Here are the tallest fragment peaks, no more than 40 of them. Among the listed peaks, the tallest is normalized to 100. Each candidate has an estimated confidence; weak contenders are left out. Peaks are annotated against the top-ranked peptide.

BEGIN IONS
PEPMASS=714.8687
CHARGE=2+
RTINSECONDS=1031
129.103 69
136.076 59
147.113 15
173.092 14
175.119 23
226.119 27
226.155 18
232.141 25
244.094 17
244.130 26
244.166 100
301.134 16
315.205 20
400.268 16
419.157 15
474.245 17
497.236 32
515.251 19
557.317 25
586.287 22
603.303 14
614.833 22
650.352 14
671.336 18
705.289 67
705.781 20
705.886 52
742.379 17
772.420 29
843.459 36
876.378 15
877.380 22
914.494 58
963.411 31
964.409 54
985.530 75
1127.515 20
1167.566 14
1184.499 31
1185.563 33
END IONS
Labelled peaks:
147.113 y1 +K
244.166 y2 +P
315.205 y3 +A
772.420 y7
843.459 y8 +A
914.494 y9 +A
985.530 y10 +A
557.317 y11^2 +K
614.833 y12^2 +D
650.352 y13^2 +A
515.251 b5
586.287 b6 +A
1185.563 b12
129.103 y1-H2O
226.155 y2-H2O
497.236 b5-H2O
1167.566 b12-H2O
173.092 a2
244.130 int DK
Matches:
  EADKAAAAKEEAPK | 99%
Modifications: none | Monoisotopic mass: 1427.7256 Da | Mass error: -1.9 ppm | Organism: Mus musculus

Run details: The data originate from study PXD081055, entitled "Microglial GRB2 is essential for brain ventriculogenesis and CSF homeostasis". The sample material stems from Mus musculus. Experimental condition: material: whole brain; genotype: wild type (Grb2 fl/fl control). Protein digestion was performed with trypsin. Recorded with HCD fragmentation (instrument: Q Exactive Plus).